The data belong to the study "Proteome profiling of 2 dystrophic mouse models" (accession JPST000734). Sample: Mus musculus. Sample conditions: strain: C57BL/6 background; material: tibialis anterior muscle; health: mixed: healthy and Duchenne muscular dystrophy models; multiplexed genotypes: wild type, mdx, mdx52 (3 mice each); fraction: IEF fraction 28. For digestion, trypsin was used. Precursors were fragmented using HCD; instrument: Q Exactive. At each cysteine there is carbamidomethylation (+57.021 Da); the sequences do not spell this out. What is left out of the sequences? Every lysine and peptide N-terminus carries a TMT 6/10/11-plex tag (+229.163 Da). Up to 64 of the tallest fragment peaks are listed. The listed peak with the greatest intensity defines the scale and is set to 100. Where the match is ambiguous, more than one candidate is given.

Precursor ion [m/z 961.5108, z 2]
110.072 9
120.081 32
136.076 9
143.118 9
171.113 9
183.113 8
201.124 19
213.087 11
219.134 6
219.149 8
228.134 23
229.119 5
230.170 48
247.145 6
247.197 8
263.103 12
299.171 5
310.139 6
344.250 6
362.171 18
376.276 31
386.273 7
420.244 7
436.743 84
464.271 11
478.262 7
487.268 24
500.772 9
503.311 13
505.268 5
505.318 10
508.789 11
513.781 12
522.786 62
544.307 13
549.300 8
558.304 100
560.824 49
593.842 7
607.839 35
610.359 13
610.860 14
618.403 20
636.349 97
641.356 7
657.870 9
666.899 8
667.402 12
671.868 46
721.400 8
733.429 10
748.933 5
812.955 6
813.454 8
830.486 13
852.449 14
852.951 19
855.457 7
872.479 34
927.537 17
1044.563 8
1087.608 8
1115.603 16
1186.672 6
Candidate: RGTGGVDTAAVGAVFDIS [99%]
Modifications: only the fixed ones | Molecular formula: C80[13C]4H137N22[15N]O28 | Calculated monoisotopic mass: 1921.0108 Da | Error: -1.9 ppm | Bond coverage: 9 of 17 | Taxon: Mus musculus | Observed mass: 1921.007 Da | Termini: one end was not made by the enzyme | Residues whose order the peaks leave open: G2-D7, T8-A9, F15-D16, I17-S18
Peak assignments: 120.08 immonium F, 143.12 int(AV-CO), 171.11 int(AV), 201.12 y2-H2O, 219.13 y2, 219.15 int(VF-CO), 228.13 int(AVG), 229.12 int(DI), 230.17 intact tag, 247.15 int(VF), 263.10 int(FD), 299.17 int(AAVG), 362.17 int(VFD), 386.27 b1, 513.78 b9-H2O 2+, 522.79 b9 2+, 549.30 b10-H2O 2+, 558.30 b10 2+, 607.84 b11 2+, 636.35 b12 2+, 641.36 b5-NH3, 671.87 b13 2+, 721.40 b14 2+, 852.45 b16 2+, 852.95 b16 2+ isotope, 855.46 b7-NH3, 872.48 b7, 1044.56 b9, 1087.61 a10, 1115.60 b10